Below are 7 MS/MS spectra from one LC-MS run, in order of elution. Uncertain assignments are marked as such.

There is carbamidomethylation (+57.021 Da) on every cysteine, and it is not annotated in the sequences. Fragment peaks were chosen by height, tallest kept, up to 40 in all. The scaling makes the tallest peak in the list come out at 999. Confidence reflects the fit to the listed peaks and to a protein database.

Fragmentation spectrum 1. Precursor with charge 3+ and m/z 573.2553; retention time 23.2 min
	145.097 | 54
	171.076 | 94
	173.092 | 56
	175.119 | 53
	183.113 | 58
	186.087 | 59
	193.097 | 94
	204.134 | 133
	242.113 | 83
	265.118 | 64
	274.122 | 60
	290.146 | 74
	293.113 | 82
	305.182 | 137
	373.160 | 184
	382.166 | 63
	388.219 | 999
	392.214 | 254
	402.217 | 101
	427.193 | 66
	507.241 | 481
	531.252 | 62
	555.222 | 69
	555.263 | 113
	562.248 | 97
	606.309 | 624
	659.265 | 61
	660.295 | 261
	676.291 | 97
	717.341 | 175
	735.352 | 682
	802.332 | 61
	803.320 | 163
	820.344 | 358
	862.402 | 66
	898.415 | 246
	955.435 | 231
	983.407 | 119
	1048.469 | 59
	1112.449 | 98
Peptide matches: {"KCICNSGYEVDSTGK": 0.99}
Mods: only the fixed ones
Formula: C69H112N20O27S2
Bond coverage: 11 of 14
Peak identities:
	145.097 | 54 none
	171.076 | 94 none
	173.092 | 56 none
	175.119 | 53 none
	183.113 | 58 none
	186.087 | 59 none
	193.097 | 94 b3-NH3++
	204.134 | 133 y2
	242.113 | 83 none
	265.118 | 64 int(YE-CO)
	274.122 | 60 int(CI)
	290.146 | 74 none
	293.113 | 82 int(YE)
	305.182 | 137 y3
	373.160 | 184 b6-H2O++
	382.166 | 63 b6++
	388.219 | 999 none
	392.214 | 254 y4
	402.217 | 101 b3
	427.193 | 66 none
	507.241 | 481 y5
	531.252 | 62 none
	555.222 | 69 none
	555.263 | 113 none
	562.248 | 97 b4
	606.309 | 624 y6
	659.265 | 61 b5-NH3
	660.295 | 261 none
	676.291 | 97 b5
	717.341 | 175 y7-H2O
	735.352 | 682 y7
	802.332 | 61 b7-H2O
	803.320 | 163 b7-NH3
	820.344 | 358 b7
	862.402 | 66 none
	898.415 | 246 y8
	955.435 | 231 y9
	983.407 | 119 b8
	1048.469 | 59 none
	1112.449 | 98 b9

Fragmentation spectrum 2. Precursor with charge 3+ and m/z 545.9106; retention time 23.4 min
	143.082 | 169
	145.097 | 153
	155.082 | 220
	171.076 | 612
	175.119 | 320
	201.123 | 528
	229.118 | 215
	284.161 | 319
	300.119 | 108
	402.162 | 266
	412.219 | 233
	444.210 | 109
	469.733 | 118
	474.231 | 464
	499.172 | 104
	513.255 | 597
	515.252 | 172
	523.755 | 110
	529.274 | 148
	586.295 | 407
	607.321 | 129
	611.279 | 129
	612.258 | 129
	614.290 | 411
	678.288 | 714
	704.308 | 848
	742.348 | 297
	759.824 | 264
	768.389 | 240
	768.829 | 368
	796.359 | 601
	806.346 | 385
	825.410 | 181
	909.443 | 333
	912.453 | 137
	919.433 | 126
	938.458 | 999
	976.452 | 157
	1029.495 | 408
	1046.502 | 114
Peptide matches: {"VEGGCSHLGQSYADR": 0.99}
Mods: only the fixed ones
Formula: C66H102N22O25S
Bond coverage: 7 of 14
Peak identities:
	143.082 | 169 none
	145.097 | 153 none
	155.082 | 220 none
	171.076 | 612 none
	175.119 | 320 y1
	201.123 | 528 a2
	229.118 | 215 b2
	284.161 | 319 none
	300.119 | 108 none
	402.162 | 266 none
	412.219 | 233 none
	444.210 | 109 none
	469.733 | 118 none
	474.231 | 464 none
	499.172 | 104 none
	513.255 | 597 none
	515.252 | 172 none
	523.755 | 110 y9++
	529.274 | 148 none
	586.295 | 407 none
	607.321 | 129 none
	611.279 | 129 y5
	612.258 | 129 none
	614.290 | 411 none
	678.288 | 714 none
	704.308 | 848 y13++
	742.348 | 297 none
	759.824 | 264 y14-H2O++
	768.389 | 240 none
	768.829 | 368 y14++
	796.359 | 601 y7
	806.346 | 385 none
	825.410 | 181 none
	909.443 | 333 y8
	912.453 | 137 none
	919.433 | 126 none
	938.458 | 999 none
	976.452 | 157 none
	1029.495 | 408 none
	1046.502 | 114 y9

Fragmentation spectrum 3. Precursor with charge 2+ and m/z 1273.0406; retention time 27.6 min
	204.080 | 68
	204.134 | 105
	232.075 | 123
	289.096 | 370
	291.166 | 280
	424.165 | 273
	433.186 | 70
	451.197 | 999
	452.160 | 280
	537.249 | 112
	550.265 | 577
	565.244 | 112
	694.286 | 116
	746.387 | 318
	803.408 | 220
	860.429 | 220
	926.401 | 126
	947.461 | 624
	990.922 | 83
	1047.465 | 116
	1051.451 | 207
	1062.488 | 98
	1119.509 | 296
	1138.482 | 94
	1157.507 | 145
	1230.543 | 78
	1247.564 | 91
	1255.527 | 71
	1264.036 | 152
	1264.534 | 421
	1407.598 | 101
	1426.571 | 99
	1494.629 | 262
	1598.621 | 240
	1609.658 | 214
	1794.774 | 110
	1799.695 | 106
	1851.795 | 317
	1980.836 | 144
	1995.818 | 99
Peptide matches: {"CAGYLEGGKDSCQGDSGGPVVCSGK": 0.98}
Mods: only the fixed ones
Formula: C101H161N31O40S3
Bond coverage: 20 of 24
Peak identities:
	204.080 | 68 a2
	204.134 | 105 y2
	232.075 | 123 b2
	289.096 | 370 b3
	291.166 | 280 y3
	424.165 | 273 a4
	433.186 | 70 y4-H2O
	451.197 | 999 y4
	452.160 | 280 b4
	537.249 | 112 a5
	550.265 | 577 y5
	565.244 | 112 b5
	694.286 | 116 b6
	746.387 | 318 y7
	803.408 | 220 y8
	860.429 | 220 y9
	926.401 | 126 y19++
	947.461 | 624 y10
	990.922 | 83 y20++
	1047.465 | 116 y21++
	1051.451 | 207 b10
	1062.488 | 98 y11
	1119.509 | 296 y12
	1138.482 | 94 b11
	1157.507 | 145 y23++
	1230.543 | 78 y13-NH3
	1247.564 | 91 y13
	1255.527 | 71 none
	1264.036 | 152 prec-H2O++
	1264.534 | 421 prec-NH3++
	1407.598 | 101 y14
	1426.571 | 99 b13
	1494.629 | 262 y15
	1598.621 | 240 b15
	1609.658 | 214 y16
	1794.774 | 110 y18
	1799.695 | 106 b18
	1851.795 | 317 y19
	1980.836 | 144 y20
	1995.818 | 99 b20

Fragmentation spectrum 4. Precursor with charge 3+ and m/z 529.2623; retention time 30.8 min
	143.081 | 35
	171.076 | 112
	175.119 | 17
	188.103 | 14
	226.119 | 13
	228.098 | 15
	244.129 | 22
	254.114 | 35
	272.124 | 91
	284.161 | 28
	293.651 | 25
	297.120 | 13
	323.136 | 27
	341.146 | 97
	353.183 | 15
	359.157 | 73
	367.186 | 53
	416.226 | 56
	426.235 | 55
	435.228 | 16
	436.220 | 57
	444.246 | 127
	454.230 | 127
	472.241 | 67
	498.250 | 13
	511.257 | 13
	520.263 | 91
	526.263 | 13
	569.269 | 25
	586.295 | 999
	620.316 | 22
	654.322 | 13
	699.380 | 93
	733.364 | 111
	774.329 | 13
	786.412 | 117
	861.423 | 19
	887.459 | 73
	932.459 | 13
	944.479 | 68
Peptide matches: {"GANGAP[Oxidation]GIAGAP[Oxidation]GFP[Oxidation]GAR": 0.35}
Peak identities:
	143.081 | 35 none
	171.076 | 112 none
	175.119 | 17 y1
	188.103 | 14 none
	226.119 | 13 none
	228.098 | 15 none
	244.129 | 22 none
	254.114 | 35 none
	272.124 | 91 none
	284.161 | 28 none
	293.651 | 25 none
	297.120 | 13 none
	323.136 | 27 none
	341.146 | 97 none
	353.183 | 15 none
	359.157 | 73 none
	367.186 | 53 y7++
	416.226 | 56 y4
	426.235 | 55 none
	435.228 | 16 none
	436.220 | 57 none
	444.246 | 127 none
	454.230 | 127 none
	472.241 | 67 none
	498.250 | 13 none
	511.257 | 13 none
	520.263 | 91 none
	526.263 | 13 none
	569.269 | 25 none
	586.295 | 999 none
	620.316 | 22 y6
	654.322 | 13 b8
	699.380 | 93 none
	733.364 | 111 y7
	774.329 | 13 none
	786.412 | 117 none
	861.423 | 19 y9
	887.459 | 73 none
	932.459 | 13 y10
	944.479 | 68 none

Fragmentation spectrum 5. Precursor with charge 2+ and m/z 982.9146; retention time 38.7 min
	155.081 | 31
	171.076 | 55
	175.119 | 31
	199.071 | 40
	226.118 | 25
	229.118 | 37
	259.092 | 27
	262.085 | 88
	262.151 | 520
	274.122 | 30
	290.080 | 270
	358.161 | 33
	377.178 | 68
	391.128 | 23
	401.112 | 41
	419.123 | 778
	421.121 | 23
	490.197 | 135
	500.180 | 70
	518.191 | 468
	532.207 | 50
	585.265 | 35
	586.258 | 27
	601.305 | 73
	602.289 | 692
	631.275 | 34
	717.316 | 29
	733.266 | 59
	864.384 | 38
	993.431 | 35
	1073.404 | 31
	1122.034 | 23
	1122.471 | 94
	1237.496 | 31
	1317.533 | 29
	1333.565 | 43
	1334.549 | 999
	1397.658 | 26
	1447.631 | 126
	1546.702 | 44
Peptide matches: {"CEEVIPDEEFDPQN[Deamidated]SR": 0.99}
Mods: deamidation on N14
Formula: C81H121N21O34S
Bond coverage: 13 of 15
Peak identities:
	155.081 | 31 none
	171.076 | 55 none
	175.119 | 31 y1
	199.071 | 40 none
	226.118 | 25 int(PQ)
	229.118 | 37 int(EV)
	259.092 | 27 int(EE)
	262.085 | 88 a2
	262.151 | 520 y2
	274.122 | 30 none
	290.080 | 270 b2
	358.161 | 33 int(EEV)
	377.178 | 68 y3
	391.128 | 23 a3
	401.112 | 41 b3-H2O
	419.123 | 778 b3
	421.121 | 23 none
	490.197 | 135 a4
	500.180 | 70 b4-H2O
	518.191 | 468 b4
	532.207 | 50 none
	585.265 | 35 y5-NH3
	586.258 | 27 none
	601.305 | 73 none
	602.289 | 692 y5
	631.275 | 34 b5
	717.316 | 29 y6
	733.266 | 59 int(PDEEFD)
	864.384 | 38 y7
	993.431 | 35 y8
	1073.404 | 31 none
	1122.034 | 23 none
	1122.471 | 94 y9
	1237.496 | 31 y10
	1317.533 | 29 y11-NH3
	1333.565 | 43 none
	1334.549 | 999 y11
	1397.658 | 26 none
	1447.631 | 126 y12
	1546.702 | 44 y13

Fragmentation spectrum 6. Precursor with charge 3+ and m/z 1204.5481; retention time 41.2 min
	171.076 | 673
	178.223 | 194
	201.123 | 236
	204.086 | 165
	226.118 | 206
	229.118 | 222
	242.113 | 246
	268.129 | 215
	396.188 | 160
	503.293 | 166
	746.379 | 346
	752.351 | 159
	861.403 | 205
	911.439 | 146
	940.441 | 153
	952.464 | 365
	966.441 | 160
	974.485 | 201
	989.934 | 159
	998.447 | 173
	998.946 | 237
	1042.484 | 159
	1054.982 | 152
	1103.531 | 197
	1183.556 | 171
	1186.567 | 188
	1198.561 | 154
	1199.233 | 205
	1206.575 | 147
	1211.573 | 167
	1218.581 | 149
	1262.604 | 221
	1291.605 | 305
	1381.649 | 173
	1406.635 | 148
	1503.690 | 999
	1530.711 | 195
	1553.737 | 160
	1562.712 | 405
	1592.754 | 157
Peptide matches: {"DIASTPHELYRN[Deamidated]DYATM[Oxidation]LPDSTEIDQDTINR": 0.50, "DIASTP[Oxidation]HELYRN[Deamidated]DYATMLPDSTEIDQDTINR": 0.30}
The site of the modification is ambiguous.
Peak identities under the best match:
	171.076 | 673 none
	178.223 | 194 none
	201.123 | 236 a2
	204.086 | 165 none
	226.118 | 206 none
	229.118 | 222 b2
	242.113 | 246 none
	268.129 | 215 none
	396.188 | 160 none
	503.293 | 166 y4
	746.379 | 346 y6
	752.351 | 159 y13++
	861.403 | 205 y7
	911.439 | 146 none
	940.441 | 153 none
	952.464 | 365 none
	966.441 | 160 none
	974.485 | 201 y8
	989.934 | 159 b17-NH3++
	998.447 | 173 b17++
	998.946 | 237 b17++ isotope
	1042.484 | 159 none
	1054.982 | 152 b18++
	1103.531 | 197 y9
	1183.556 | 171 none
	1186.567 | 188 y10-H2O
	1198.561 | 154 none
	1199.233 | 205 none
	1206.575 | 147 none
	1211.573 | 167 none
	1218.581 | 149 none
	1262.604 | 221 none
	1291.605 | 305 y11
	1381.649 | 173 none
	1406.635 | 148 y12
	1503.690 | 999 y13
	1530.711 | 195 y26-CH4SO++
	1553.737 | 160 none
	1562.712 | 405 y26++
	1592.754 | 157 none

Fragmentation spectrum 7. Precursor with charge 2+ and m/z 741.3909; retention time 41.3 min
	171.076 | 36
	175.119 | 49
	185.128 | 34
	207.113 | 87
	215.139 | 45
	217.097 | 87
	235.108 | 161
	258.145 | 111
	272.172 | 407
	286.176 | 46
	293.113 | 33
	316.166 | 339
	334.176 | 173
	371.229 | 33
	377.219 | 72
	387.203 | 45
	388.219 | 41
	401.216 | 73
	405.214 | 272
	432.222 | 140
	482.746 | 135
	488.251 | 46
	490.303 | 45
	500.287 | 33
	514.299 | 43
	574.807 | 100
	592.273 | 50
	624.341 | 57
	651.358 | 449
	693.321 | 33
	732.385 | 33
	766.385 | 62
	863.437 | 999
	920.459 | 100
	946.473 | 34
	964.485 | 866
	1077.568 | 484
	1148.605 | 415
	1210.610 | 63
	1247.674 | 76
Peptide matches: {"FSVAITPDHLEPR": 0.99}
Mods: none
Formula: C67H104N18O20
Bond coverage: 11 of 12
Peak identities:
	171.076 | 36 none
	175.119 | 49 y1
	185.128 | 34 int(AI)
	207.113 | 87 a2
	215.139 | 45 int(IT)
	217.097 | 87 b2-H2O
	235.108 | 161 b2
	258.145 | 111 int(SVA)
	272.172 | 407 y2
	286.176 | 46 int(AIT)
	293.113 | 33 none
	316.166 | 339 b3-H2O
	334.176 | 173 b3
	371.229 | 33 int(SVAI)
	377.219 | 72 a4
	387.203 | 45 b4-H2O
	388.219 | 41 none
	401.216 | 73 y3
	405.214 | 272 b4
	432.222 | 140 y7++
	482.746 | 135 y8++
	488.251 | 46 none
	490.303 | 45 none
	500.287 | 33 b5-H2O
	514.299 | 43 y4
	574.807 | 100 y10++
	592.273 | 50 int(PDHLE)
	624.341 | 57 y11++
	651.358 | 449 y5
	693.321 | 33 none
	732.385 | 33 prec-H2O++
	766.385 | 62 y6
	863.437 | 999 y7
	920.459 | 100 none
	946.473 | 34 y8-H2O
	964.485 | 866 y8
	1077.568 | 484 y9
	1148.605 | 415 y10
	1210.610 | 63 b11
	1247.674 | 76 y11

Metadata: This sample is of Homo sapiens origin. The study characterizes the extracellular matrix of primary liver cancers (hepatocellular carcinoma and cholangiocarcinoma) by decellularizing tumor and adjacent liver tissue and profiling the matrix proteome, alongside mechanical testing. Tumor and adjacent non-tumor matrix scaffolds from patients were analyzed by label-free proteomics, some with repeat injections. Digestion was done with trypsin. The instrument in this experiment was Orbitrap Fusion Lumos; ions were fragmented by HCD.